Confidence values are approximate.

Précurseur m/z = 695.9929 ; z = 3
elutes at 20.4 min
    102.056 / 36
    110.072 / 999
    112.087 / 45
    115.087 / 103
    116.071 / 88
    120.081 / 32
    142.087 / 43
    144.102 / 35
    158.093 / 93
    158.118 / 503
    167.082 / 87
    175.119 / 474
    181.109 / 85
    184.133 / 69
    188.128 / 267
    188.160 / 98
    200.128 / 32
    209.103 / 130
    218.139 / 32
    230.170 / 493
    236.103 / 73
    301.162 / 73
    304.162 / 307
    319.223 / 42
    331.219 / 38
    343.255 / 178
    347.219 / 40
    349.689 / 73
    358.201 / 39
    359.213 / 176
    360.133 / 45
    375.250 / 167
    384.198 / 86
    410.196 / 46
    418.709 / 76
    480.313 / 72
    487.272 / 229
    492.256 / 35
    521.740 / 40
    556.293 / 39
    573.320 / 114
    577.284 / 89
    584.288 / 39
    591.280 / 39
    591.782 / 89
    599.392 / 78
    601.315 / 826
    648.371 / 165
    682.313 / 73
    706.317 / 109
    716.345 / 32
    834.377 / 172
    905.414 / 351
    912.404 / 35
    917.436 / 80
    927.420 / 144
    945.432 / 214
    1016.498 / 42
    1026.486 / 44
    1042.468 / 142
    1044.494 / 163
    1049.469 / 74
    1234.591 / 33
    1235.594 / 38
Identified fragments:
175.119,y1 +R
304.162,y2 +E
706.317,y5 +C[Carbamidomethyl]IE
834.377,y6 +Q
905.414,y7 +A
1042.468,y8 +H
521.740,y8²⁺
359.213,b1 +[TMT6plex]-E
487.272,b2 +Q
601.315,b3 +N
945.432,b6 +PC[Carbamidomethyl]S
1044.494,b7 +V
591.280,b8²⁺ +H
158.093,y1-NH3
584.288,b3-NH3
927.420,b6-H2O
1026.486,b7-H2O
1234.591,b9-H2O
682.313,b10-NH3²⁺
331.219,a1
573.320,a3
917.436,a6
1016.498,a7
181.109,internal-HA-CO
209.103,internal-HA
360.133,internal-AQC[Carbamidomethyl]
102.056,immonium E
110.072,immonium H
112.087,immonium R-NH3
230.170,whole tag
1235.594,b9-H2O+i
Leading candidate: [TMT6plex]-EQNPC[Carbamidomethyl]SVHAQC[Carbamidomethyl]IEER [0.99]
Mods: a TMT 6/10/11-plex tag on the N-terminus, carbamidomethylation on C5 and carbamidomethylation on C11 | Elemental formula: C81[13C]4H137N26[15N]O30S2 | Calculated monoisotopic mass: 2084.9571 Da | Bond coverage: 10 of 14 | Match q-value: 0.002

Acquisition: The biological source of the sample is Mus musculus. Sample conditions: strain: C57BL/6 background; material: tibialis anterior muscle; health: mixed: healthy and Duchenne muscular dystrophy models; time: 16 weeks of age; multiplexed genotypes: wild type, mdx, mdx52 (3 mice each); fraction: IEF fraction 66. Digestion protease: trypsin. Acquired on Q Exactive with HCD.